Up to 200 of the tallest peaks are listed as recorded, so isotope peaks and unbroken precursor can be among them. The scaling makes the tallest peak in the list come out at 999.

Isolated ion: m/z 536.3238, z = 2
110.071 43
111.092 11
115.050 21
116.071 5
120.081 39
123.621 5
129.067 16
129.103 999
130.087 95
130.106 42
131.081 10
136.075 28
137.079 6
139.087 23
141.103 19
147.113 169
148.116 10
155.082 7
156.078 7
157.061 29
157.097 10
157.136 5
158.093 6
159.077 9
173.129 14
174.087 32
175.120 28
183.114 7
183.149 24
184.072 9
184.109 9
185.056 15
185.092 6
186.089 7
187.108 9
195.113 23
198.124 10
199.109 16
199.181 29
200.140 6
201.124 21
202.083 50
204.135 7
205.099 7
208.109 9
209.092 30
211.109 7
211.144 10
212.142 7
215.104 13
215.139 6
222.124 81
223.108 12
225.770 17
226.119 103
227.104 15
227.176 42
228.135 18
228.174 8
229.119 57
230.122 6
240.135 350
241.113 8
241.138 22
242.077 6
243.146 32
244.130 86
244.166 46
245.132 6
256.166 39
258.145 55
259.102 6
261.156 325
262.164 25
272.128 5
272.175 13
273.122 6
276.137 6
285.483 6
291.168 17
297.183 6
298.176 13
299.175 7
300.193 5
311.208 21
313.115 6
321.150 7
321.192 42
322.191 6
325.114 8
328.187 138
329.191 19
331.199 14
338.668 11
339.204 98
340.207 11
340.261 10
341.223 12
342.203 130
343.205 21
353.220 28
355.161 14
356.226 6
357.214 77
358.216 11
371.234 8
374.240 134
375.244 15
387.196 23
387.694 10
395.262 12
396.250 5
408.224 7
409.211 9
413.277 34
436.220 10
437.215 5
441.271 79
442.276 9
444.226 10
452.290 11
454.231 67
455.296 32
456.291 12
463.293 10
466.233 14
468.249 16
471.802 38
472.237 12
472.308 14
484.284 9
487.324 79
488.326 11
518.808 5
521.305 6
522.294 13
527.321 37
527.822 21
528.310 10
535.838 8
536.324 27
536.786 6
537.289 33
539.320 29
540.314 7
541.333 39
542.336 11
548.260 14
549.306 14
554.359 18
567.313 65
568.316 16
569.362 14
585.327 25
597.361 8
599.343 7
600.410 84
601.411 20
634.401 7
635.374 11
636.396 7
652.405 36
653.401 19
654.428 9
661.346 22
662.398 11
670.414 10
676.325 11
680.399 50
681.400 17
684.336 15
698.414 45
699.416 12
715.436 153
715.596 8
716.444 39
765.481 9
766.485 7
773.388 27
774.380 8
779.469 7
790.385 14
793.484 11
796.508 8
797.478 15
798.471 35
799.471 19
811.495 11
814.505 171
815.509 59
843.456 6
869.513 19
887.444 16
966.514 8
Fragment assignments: 147.113 is y1 +K | 261.156 is y2 +N | 374.240 is y3 +I | 487.324 is y4 +L | 244.166 is y4^2 | 600.410 is y5 +L | 715.436 is y6 +D | 814.505 is y7 +V | 471.802 is y8^2 +K | 258.145 is b2 +EK | 357.214 is b3 +V | 472.237 is b4 +D | 585.327 is b5 +L | 698.414 is b6 +L | 811.495 is b7 +I | 129.103 is y1-H2O | 130.087 is y1-NH3 | 243.146 is y2-H2O | 244.130 is y2-NH3 | 797.478 is y7-NH3 | 463.293 is y8-NH3^2 | 240.135 is b2-H2O | 339.204 is b3-H2O | 454.231 is b4-H2O | 567.313 is b5-H2O | 680.399 is b6-H2O | 793.484 is b7-H2O | 670.414 is a6 | 527.321 is precursor-H2O^2 | 536.324 is precursor^2 | 187.108 is int(VD-CO) | 199.181 is int(LL-CO) | 200.140 is int(IN-CO) | 201.124 is int(DL-CO) | 215.104 is int(VD) | 227.176 is int(LL) | 228.135 is int(IN) | 228.174 is int(KV) | 229.119 is int(DL) | 328.187 is int(VDL) | 340.261 is int(LLI) | 342.203 is int(DLL) | 441.271 is int(VDLL) | 130.106 is y1-H2O iso1 | 148.116 is y1 iso1 | 230.122 is int(DL) iso1 | 241.138 is b2-H2O iso1 | 245.132 is y2-NH3 iso1 | 329.191 is int(VDL) iso1 | 340.207 is b3-H2O iso1 | 343.205 is int(DLL) iso1 | 358.216 is b3 iso1 | 375.244 is y3 iso1 | 442.276 is int(VDLL) iso1 | 472.308 is y8^2 iso1 | 488.326 is y4 iso1 | 527.822 is precursor-H2O^2 iso1 | 568.316 is b5-H2O iso1 | 601.411 is y5 iso1 | 681.400 is b6-H2O iso1 | 699.416 is b6 iso1 | 716.444 is y6 iso1 | 815.509 is y7 iso1
Proposed peptide: EKVDLLINK
Conf.: 0.99
Modifications: none
Chemical formula: C48H86N12O15
Precursor error: -0.5 ppm
Share of listed intensity explained: 68%
Bond coverage: 8 of 8
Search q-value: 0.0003
Observed mass: 1070.633 Da
Order not shown by the fragments: none

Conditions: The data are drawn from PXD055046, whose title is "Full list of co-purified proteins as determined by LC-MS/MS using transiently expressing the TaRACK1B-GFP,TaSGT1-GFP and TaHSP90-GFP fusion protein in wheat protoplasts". The sample is from Triticum aestivum. The sample: material: protoplasts; genotype: transient expression of TaSGT1-GFP; treatment: bait TaSGT1-GFP; time: 16 h after transfection; extract: immunoprecipitation eluate. Protease: trypsin. Fragmentation method: HCD.